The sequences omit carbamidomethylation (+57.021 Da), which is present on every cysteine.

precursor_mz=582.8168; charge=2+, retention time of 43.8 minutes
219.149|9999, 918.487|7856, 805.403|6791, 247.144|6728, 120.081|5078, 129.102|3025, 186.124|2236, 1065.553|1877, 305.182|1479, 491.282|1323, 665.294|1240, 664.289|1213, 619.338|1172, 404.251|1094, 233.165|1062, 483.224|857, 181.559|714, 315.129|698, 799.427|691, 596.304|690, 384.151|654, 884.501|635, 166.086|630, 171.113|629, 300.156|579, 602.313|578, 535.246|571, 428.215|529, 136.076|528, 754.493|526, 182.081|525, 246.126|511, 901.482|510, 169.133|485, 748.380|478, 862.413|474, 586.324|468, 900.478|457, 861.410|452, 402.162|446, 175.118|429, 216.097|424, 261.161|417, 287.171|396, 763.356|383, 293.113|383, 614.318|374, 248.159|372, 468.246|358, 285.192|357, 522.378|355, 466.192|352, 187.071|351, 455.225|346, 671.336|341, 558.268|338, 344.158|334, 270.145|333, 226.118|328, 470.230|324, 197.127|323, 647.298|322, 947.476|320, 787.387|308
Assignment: VFLGEQSVGKT (very strong, 99%)
Formula: C52H85N13O17; Calculated monoisotopic mass: 1163.6186 Da; Precursor mass error: +0.4 ppm; Share of listed intensity explained: 72%; Cleavages seen: 9 of 10; Neutral mass: 1163.619 Da
Fragment matches: 120.081 = imm(F), 171.113 = internal-LG, 186.124 = internal-GK, 187.071 = internal-GE, 216.097 = internal-QS, 219.149 = a2, 233.165 = internal-FL-CO, 247.144 = b2, 248.159 = y2, 261.161 = internal-FL, 285.192 = internal-VGK, 287.171 = y3-H2O, 300.156 = internal-LGE, 305.182 = y3, 315.129 = internal-GEQ, 402.162 = internal-GEQS, 404.251 = y4, 428.215 = internal-LGEQ, 491.282 = y5, 602.313 = y6-NH3, 619.338 = y6, 748.380 = y7, 787.387 = y8-H2O, 805.403 = y8, 900.478 = y9-H2O, 901.482 = y9-H2O M+1, 918.487 = y9, 1065.553 = y10

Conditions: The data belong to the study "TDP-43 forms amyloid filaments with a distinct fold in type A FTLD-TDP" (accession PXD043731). Sample from Homo sapiens. enzyme=chymotrypsin. Mass spectrometer: Orbitrap Eclipse. Fragmentation method: HCD.